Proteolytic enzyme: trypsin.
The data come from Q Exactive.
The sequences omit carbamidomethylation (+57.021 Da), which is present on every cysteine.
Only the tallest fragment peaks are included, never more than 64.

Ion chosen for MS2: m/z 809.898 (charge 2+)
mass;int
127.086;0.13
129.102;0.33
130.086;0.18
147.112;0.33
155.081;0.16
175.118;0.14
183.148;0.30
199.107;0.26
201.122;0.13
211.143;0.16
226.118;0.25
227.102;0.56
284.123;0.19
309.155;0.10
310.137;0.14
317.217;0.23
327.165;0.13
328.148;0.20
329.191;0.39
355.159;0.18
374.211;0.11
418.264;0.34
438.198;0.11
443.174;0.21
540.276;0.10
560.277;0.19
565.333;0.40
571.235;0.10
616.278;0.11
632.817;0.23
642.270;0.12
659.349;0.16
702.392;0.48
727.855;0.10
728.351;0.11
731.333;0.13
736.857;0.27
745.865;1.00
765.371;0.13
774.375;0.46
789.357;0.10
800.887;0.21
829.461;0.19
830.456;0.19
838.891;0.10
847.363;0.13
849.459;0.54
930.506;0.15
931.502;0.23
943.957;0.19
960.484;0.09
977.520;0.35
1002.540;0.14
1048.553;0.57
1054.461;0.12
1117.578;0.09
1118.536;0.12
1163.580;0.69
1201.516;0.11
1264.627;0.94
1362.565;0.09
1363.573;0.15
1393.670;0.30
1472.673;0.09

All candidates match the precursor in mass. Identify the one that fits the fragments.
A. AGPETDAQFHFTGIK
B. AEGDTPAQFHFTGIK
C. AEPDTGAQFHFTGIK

A (AGPETDAQFHFTGIK).

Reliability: confident, 99%
Assignments:
127.09  GP-28 internal
129.10  y(1)-18
130.09  y(1)-17
147.11  y(1)
155.08  GP internal
199.11  PE-28 internal
226.12  b(3)
227.10  PE internal
284.12  GPE internal
310.14  PET-18 internal
317.22  y(3)
327.17  a(4)
328.15  PET internal
355.16  b(4)
418.26  y(4)
438.20  b(5)-18
443.17  PETD internal
565.33  y(5)
571.24  b(6)
632.82  y(11)^2
642.27  b(7)
702.39  y(6)
745.87  y(13)^2
765.37  y(14)-18^2
774.38  y(14)^2
800.89  prec-18^2
849.46  y(7)
960.48  y(8)-17
977.52  y(8)
1048.55  y(9)
1054.46  b(10)
1163.58  y(10)
1201.52  b(11)
1264.63  y(11)
1393.67  y(12)
1472.67  b(14)